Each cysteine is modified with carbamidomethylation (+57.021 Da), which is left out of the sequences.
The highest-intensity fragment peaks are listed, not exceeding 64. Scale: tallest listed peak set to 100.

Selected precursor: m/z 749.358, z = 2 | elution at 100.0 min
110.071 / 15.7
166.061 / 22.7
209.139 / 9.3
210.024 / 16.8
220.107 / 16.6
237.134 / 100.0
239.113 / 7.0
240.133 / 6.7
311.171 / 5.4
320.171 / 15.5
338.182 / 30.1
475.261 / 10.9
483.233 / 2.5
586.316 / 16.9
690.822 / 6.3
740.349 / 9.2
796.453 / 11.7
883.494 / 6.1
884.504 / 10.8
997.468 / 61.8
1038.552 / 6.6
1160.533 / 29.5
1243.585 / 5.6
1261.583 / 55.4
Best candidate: VHTYPYFDQATR
Certainty: 90%
Explained intensity: 74%
Bonds covered: 4 of 11
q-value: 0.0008
Protein: Aminotransferase (amaC, Q88GX7)
Ion assignments:
110.071 / 15.7 (imm H)
166.061 / 22.7 (?)
209.139 / 9.3 (a(2))
210.024 / 16.8 (?)
220.107 / 16.6 (?)
237.134 / 100.0 (b(2))
239.113 / 7.0 (int. HT)
240.133 / 6.7 (?)
311.171 / 5.4 (?)
320.171 / 15.5 (b(3)-H2O)
338.182 / 30.1 (b(3))
475.261 / 10.9 (y(4))
483.233 / 2.5 (b(4)-H2O)
586.316 / 16.9 (?)
690.822 / 6.3 (y(11)-H2O^2+)
740.349 / 9.2 (parent-H2O^2+)
796.453 / 11.7 (?)
883.494 / 6.1 (?)
884.504 / 10.8 (?)
997.468 / 61.8 (y(8))
1038.552 / 6.6 (?)
1160.533 / 29.5 (y(9))
1243.585 / 5.6 (?)
1261.583 / 55.4 (y(10))

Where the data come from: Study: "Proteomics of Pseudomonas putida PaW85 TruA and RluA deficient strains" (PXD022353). The sample was taken from Pseudomonas putida KT2440. Conditions of this sample: strain: PaW85 (KT2440 isogenic); material: whole cells; genotype: rluA deletion; medium: M9 glucose + casamino acids; time: mid-log phase. Protein cleavage by trypsin. The measurements were made on LTQ Orbitrap XL.